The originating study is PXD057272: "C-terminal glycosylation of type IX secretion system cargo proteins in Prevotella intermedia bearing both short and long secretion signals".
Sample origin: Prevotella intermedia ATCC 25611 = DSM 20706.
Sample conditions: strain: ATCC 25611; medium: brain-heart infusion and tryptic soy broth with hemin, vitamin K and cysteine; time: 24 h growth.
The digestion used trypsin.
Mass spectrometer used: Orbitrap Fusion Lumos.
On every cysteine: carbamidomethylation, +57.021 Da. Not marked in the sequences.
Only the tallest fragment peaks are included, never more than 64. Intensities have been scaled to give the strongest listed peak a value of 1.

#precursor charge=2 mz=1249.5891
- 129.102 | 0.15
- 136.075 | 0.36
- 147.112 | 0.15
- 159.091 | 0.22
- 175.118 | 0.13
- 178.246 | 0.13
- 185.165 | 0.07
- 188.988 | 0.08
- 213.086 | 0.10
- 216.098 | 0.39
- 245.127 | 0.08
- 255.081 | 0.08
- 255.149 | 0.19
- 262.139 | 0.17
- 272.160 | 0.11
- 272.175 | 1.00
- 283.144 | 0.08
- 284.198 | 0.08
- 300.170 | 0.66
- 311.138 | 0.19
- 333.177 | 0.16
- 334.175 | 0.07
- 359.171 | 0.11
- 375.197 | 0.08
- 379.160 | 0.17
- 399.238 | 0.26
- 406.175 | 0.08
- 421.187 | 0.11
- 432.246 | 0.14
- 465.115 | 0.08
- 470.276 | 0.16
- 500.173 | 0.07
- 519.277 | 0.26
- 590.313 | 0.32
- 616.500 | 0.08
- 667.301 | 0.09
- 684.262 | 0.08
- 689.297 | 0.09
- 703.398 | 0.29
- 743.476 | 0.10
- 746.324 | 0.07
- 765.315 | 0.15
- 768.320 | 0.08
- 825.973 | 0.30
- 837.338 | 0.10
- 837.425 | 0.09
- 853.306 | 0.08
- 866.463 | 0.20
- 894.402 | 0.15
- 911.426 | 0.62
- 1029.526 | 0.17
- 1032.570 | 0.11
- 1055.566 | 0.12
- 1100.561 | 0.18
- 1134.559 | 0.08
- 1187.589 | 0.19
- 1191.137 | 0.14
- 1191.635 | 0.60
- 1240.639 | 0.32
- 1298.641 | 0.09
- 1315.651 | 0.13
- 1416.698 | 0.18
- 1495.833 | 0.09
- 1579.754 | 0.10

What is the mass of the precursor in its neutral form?
The value is 2497.164 Da, the product of (m/z − 1.00728) and 2.

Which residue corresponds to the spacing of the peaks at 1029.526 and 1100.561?
That is a gap of 71.035, so it matches alanine (A) (residue mass 71.037).

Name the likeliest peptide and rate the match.
WIVAYGDNYTQSAYYLASVADK
Assignment confidence: 90%
Alternative assignments: none found

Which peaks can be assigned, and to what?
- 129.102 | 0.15 y1-H2O
- 136.075 | 0.36 immonium Y
- 147.112 | 0.15 y1
- 159.091 | 0.22 immonium W
- 175.118 | 0.13 n/a
- 178.246 | 0.13 n/a
- 185.165 | 0.07 n/a
- 188.988 | 0.08 n/a
- 213.086 | 0.10 n/a
- 216.098 | 0.39 int QS
- 245.127 | 0.08 n/a
- 255.081 | 0.08 n/a
- 255.149 | 0.19 n/a
- 262.139 | 0.17 y2
- 272.160 | 0.11 int LAS
- 272.175 | 1.00 a2
- 283.144 | 0.08 n/a
- 284.198 | 0.08 int IVA
- 300.170 | 0.66 b2
- 311.138 | 0.19 n/a
- 333.177 | 0.16 y3
- 334.175 | 0.07 int VAY
- 359.171 | 0.11 n/a
- 375.197 | 0.08 n/a
- 379.160 | 0.17 int NYT
- 399.238 | 0.26 b3
- 406.175 | 0.08 n/a
- 421.187 | 0.11 n/a
- 432.246 | 0.14 y4
- 465.115 | 0.08 n/a
- 470.276 | 0.16 b4
- 500.173 | 0.07 n/a
- 519.277 | 0.26 y5
- 590.313 | 0.32 y6
- 616.500 | 0.08 n/a
- 667.301 | 0.09 n/a
- 684.262 | 0.08 n/a
- 689.297 | 0.09 n/a
- 703.398 | 0.29 y7
- 743.476 | 0.10 n/a
- 746.324 | 0.07 n/a
- 765.315 | 0.15 n/a
- 768.320 | 0.08 n/a
- 825.973 | 0.30 n/a
- 837.338 | 0.10 n/a
- 837.425 | 0.09 n/a
- 853.306 | 0.08 n/a
- 866.463 | 0.20 y8
- 894.402 | 0.15 n/a
- 911.426 | 0.62 n/a
- 1029.526 | 0.17 y9
- 1032.570 | 0.11 n/a
- 1055.566 | 0.12 n/a
- 1100.561 | 0.18 y10
- 1134.559 | 0.08 n/a
- 1187.589 | 0.19 y11
- 1191.137 | 0.14 n/a
- 1191.635 | 0.60 n/a
- 1240.639 | 0.32 n/a
- 1298.641 | 0.09 n/a
- 1315.651 | 0.13 y12
- 1416.698 | 0.18 y13
- 1495.833 | 0.09 n/a
- 1579.754 | 0.10 y14

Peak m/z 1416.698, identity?
That's y13 at m/z 1416.698, in other words the last 13 residues (TQSAYYLASVADK), charge 1+.